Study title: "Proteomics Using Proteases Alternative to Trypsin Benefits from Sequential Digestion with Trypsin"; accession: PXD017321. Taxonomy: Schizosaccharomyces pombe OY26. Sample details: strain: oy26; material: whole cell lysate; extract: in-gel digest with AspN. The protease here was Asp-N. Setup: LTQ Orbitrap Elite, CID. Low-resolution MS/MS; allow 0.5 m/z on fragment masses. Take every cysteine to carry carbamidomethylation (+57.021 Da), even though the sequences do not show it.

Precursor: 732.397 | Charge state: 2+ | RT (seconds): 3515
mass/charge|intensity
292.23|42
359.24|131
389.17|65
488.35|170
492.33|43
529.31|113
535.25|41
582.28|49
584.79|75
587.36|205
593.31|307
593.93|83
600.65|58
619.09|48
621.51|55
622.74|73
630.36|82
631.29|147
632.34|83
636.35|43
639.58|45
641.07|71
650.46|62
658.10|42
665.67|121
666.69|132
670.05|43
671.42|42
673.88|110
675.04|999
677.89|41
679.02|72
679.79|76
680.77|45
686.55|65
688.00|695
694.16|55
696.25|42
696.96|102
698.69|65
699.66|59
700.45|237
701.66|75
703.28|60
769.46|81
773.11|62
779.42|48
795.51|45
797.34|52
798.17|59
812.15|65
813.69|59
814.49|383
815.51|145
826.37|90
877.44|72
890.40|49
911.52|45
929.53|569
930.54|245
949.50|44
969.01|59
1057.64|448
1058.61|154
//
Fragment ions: {"y3 +RLA": 359.24, "y4 +E": 488.35, "y5 +V": 587.36, "y6 +L": 700.45, "y7 +N": 814.49, "y8 +D": 929.53, "y9 +K": 1057.64, "y9^2": 529.31, "y10^2 +K": 593.31, "y11^2 +Y": 675.04, "b4": 535.25, "b5 +D": 650.46, "b7 +NL": 877.44, "b11^2": 688.00, "y8-H2O": 911.52, "b3-H2O": 389.17, "y7 13C": 815.51, "y8 13C": 930.54, "y9 13C": 1058.61}
Ranked matches:
1. DYKKDNLVERLA - 0.99
Elemental formula: C64H106N18O21
Calculated monoisotopic mass: 1462.7780 Da
Intensity explained: 63%
Protein: Zinc-type alcohol dehydrogenase-like protein C16A3.02c (SPBC16A3.02c, O42909)
Protein positions: 215-226